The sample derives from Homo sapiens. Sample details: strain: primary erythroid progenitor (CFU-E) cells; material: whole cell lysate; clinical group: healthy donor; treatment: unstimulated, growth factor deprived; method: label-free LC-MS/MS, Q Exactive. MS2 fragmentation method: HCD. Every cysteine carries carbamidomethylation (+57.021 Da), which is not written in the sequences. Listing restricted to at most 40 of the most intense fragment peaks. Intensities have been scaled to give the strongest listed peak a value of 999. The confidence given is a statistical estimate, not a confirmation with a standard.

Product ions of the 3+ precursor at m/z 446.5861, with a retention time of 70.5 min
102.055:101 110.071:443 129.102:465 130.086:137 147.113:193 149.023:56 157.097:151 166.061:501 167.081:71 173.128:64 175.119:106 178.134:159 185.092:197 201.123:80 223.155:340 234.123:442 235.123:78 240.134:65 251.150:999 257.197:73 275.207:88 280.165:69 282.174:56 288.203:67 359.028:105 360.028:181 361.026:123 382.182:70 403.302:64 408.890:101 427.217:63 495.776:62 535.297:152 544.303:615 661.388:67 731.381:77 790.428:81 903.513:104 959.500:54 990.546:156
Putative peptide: LHPSLEEEKKK (almost certain)
Mods: none
Molecular formula: C59H100N16O19
Error: +1.0 ppm
Explained intensity: 69%
Bond coverage: 9 of 10
Protein: Ribosomal protein eS27-like (RPS27L, Q71UM5)
Species: Homo sapiens
Precursor neutral mass: 1336.736 Da
Fragment assignments:
- 102.055: imm. E
- 110.071: imm. H
- 129.102: y1-18
- 130.086: y1-17
- 147.113: y1
- 157.097: PS-28 internal
- 167.081: PS-18 internal
- 173.128: SL-28 internal
- 185.092: PS internal
- 201.123: SL internal
- 223.155: a2
- 251.150: b2
- 257.197: y2-18
- 275.207: y2
- 403.302: y3
- 408.890: y10^3+
- 427.217: PSLE internal
- 495.776: y8^2+
- 535.297: y9-18^2+
- 544.303: y9^2+
- 661.388: y5
- 790.428: y6
- 903.513: y7
- 990.546: y8